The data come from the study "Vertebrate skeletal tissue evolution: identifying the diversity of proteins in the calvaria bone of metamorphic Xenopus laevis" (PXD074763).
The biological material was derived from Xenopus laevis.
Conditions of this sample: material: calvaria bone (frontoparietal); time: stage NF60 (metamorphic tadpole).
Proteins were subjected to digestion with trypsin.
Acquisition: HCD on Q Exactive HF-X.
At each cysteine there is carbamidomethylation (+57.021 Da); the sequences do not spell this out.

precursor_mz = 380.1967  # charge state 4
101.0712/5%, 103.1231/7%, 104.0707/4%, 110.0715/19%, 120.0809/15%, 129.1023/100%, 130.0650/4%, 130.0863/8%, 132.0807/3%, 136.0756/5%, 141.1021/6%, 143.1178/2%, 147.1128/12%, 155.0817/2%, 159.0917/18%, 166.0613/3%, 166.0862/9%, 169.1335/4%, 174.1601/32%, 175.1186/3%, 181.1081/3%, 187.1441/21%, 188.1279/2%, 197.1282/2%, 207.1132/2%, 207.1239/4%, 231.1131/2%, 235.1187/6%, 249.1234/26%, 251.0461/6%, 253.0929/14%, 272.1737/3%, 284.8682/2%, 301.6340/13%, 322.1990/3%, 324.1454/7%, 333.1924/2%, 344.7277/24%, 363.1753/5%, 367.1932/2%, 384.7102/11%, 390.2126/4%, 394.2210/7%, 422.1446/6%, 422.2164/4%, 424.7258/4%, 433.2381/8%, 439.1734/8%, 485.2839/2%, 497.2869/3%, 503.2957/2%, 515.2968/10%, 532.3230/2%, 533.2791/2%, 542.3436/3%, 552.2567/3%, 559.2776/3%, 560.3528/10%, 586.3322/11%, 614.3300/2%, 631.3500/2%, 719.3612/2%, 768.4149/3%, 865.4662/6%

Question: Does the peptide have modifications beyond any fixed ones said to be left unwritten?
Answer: No, none.

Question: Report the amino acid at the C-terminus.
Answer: Residue: lysine (K).

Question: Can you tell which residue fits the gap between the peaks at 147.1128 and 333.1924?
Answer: Delta = 186.0796; match: tryptophan (W) (residue mass 186.0793).

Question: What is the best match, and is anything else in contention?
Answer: TLWHDPHQIGWK
Confidence: secure
Alternatives: none close

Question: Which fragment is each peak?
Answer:
101.0712	imm. Q
110.0715	imm. H
129.1023	y(1)-H2O
130.0863	y(1)-NH3
147.1128	y(1)
159.0917	imm. W
187.1441	a(2)
197.1282	b(2)-H2O
333.1924	y(2)
363.1753	internal PHQ
384.7102	y(6)^2
390.2126	y(3)
424.7258	y(7)-NH3^2
433.2381	y(7)^2
439.1734	internal WHD
485.2839	y(4)-H2O
503.2957	y(4)
533.2791	internal PHQIG
552.2567	internal LWHD
559.2776	y(9)^2
614.3300	y(5)-NH3
631.3500	y(5)
719.3612	internal PHQIGW
768.4149	y(6)
865.4662	y(7)

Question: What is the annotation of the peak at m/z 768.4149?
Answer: m/z 768.4149 is due to y(6), that is, the last 6 residues (HQIGWK), charge 1+.

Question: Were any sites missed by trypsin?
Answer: No site was missed.